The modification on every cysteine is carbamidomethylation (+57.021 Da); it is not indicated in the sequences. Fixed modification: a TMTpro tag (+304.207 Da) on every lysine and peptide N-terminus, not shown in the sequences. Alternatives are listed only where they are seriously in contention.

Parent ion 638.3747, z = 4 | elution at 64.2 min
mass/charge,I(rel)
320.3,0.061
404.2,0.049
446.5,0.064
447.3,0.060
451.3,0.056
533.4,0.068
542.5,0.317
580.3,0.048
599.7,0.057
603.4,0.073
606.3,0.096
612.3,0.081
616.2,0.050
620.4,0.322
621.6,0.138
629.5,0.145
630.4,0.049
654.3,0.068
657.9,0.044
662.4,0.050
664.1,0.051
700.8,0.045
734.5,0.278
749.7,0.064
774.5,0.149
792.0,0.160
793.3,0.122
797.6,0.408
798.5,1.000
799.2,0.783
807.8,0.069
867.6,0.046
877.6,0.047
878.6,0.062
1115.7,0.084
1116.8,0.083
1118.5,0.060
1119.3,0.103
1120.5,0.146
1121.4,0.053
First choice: VEEKEEDKAEK
Confidence: 99%
Mods: only the fixed ones
Formula: C87[13C]28H192N18[15N]8O36
Monoisotopic mass: 2549.4695 Da
Precursor error: +0.1 ppm
Matched intensity: 18%
Cleavages seen: 7 of 10
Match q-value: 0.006
Source protein: Nuclear receptor corepressor 1 (NCOR1, O75376)
Residues: 514-524
Measured neutral mass: 2549.470 Da
Residues the ladder does not order: K4-E5, E6-D7, K8-A9
Ions assigned:
451.3: y1
580.3: y2
542.5: y4^2
404.2: b1
533.4: b2
662.4: b3
612.3: b5^2
734.5: b7^2
603.4: b5-H2O^2

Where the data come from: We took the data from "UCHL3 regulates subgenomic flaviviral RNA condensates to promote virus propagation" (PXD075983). The sample originates from Homo sapiens. Sample conditions: strain: HEK293; material: streptavidin pulldown of cell lysate; extract: biotinylated proteins (BASU proximity labelling, streptavidin enrichment); mixed conditions: ZIKV sfRNA-BoxB or control RNA motif, Zika virus or mock infection. Peptides were produced with trypsin as the protease. Instrument used: Q Exactive HF. Fragmentation used: CID. Low-resolution MS/MS; allow 0.5 m/z on fragment masses.